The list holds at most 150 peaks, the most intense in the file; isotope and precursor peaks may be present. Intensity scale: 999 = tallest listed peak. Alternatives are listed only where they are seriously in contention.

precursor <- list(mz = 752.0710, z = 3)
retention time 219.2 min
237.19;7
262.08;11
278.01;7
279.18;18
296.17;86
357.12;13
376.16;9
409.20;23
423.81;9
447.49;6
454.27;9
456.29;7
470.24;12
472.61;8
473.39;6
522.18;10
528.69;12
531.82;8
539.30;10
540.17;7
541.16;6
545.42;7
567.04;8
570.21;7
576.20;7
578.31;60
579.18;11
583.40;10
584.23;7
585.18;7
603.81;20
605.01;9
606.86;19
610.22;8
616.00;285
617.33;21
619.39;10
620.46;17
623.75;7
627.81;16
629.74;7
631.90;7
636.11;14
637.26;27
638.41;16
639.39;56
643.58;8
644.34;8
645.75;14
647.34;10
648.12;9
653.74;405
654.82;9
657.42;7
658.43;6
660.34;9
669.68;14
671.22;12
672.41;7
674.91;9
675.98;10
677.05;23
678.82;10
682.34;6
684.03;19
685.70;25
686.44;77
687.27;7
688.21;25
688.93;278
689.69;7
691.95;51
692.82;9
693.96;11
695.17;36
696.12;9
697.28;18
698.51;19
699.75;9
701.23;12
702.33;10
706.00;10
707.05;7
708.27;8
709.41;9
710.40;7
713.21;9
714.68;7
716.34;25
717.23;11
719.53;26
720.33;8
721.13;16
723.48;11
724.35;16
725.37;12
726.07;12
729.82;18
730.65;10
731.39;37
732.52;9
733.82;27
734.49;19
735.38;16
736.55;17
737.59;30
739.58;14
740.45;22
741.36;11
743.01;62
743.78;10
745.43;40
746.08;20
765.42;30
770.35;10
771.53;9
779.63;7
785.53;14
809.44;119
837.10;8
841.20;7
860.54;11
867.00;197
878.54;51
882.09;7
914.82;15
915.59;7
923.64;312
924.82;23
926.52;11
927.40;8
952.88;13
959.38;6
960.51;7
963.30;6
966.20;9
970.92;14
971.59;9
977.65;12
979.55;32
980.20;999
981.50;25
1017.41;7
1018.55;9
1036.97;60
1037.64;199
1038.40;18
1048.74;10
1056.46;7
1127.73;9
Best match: [TMT6plex]-QNIQGHLGEAVIQDLINY
ID confidence: 99%
Modifications: a TMT 6/10/11-plex tag on the N-terminus; Calculated mass: 2253.1956 Da; Mass error: -2.0 ppm; Intensity explained: 47%; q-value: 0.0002; Species: Rattus norvegicus; Measured neutral mass: 2253.191 Da; Specificity: one end was not made by the enzyme; Order taken from the database: Q1-G5, H6-A10
Annotation:
- b16++, 980.20
- b15++, 923.64
- b11++, 688.93
- b14++, 867.00
- b13++, 809.44
- y2, 296.17
- y13++, 743.01
- b17++, 1036.97
- b10++, 639.39
- y7, 878.54
- b12++, 745.43
- y6, 765.42
- y5, 637.26
- y3, 409.20

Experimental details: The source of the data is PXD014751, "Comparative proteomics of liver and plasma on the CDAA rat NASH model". Sampled organism(s): Rattus norvegicus. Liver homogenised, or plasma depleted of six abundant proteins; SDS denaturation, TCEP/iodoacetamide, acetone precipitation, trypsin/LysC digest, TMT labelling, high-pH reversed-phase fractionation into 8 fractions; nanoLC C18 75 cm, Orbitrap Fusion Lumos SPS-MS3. enzyme=trypsin. Precursors were fragmented using CID; instrument: Orbitrap Fusion Lumos. MS2 resolution: low (0.5 m/z tolerance).